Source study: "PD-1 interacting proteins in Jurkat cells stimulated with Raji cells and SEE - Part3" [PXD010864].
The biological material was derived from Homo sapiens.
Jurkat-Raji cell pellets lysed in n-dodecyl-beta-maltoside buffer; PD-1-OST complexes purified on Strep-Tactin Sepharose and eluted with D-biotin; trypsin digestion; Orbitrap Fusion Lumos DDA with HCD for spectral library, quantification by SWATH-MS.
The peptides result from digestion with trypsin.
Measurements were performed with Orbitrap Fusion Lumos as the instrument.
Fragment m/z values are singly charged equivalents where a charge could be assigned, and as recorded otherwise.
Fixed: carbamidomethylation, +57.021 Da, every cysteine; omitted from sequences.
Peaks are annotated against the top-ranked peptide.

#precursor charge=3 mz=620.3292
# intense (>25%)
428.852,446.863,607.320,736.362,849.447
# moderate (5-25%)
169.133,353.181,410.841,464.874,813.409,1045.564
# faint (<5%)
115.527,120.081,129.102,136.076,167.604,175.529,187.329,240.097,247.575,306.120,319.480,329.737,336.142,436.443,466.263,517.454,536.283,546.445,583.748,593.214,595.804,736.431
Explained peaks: 536.283 = y5, 607.320 = y6 +A, 736.362 = y7 +E, 849.447 = y8 +L, 1045.564 = y10 +PV, 813.409 = b7, 129.102 = y1-H2O, 240.097 = b2-H2O, 353.181 = b3-H2O, 466.263 = b4-H2O, 120.081 = imm F
Putative peptide: EQLLQSNPVLEAFGNAK via the M+1 peak
Confidence: fairly confident
Competing matches: nothing close
Modified residues: none
Calculated monoisotopic mass: 1856.9632 Da
Explained intensity: 40%
Bonds covered: 5 of 16